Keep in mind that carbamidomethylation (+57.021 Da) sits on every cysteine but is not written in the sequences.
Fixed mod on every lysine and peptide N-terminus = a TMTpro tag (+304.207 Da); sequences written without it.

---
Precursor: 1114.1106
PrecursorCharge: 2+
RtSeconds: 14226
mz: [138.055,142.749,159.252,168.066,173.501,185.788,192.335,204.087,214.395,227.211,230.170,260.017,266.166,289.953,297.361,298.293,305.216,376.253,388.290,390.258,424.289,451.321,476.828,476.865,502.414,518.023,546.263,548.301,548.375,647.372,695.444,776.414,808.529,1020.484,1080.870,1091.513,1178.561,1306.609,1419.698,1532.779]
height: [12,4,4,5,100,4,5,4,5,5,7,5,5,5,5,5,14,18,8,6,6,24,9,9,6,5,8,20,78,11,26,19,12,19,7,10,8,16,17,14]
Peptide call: AGDVEEDASQLIFPK
ID confidence: 99%
Other candidates: -
Mods: only the fixed ones; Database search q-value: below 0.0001; Source protein: DNA-directed RNA polymerase II subunit RPB4 (Polr2d, Q9D7M8); Location: 10-24; Taxon: Mus musculus; Observed mass: 2226.207 Da
Fragment assignments: 451.32 [y(1)] | 548.38 [y(2)] | 695.44 [y(3)] | 808.53 [y(4)] | 376.25 [b(1)] | 548.30 [b(3)] | 647.37 [b(4)] | 776.41 [b(5)] | 1020.48 [b(7)] | 1091.51 [b(8)] | 1178.56 [b(9)] | 1306.61 [b(10)] | 1419.70 [b(11)] | 1532.78 [b(12)] | 305.22 [intact tag]

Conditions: Species sampled: Mus musculus. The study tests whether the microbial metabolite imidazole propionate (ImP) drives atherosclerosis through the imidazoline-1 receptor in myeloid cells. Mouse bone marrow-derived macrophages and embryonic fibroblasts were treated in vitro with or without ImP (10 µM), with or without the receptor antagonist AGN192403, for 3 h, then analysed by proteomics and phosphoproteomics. Cleaved with trypsin. Instrument: Orbitrap Fusion; fragmentation: HCD.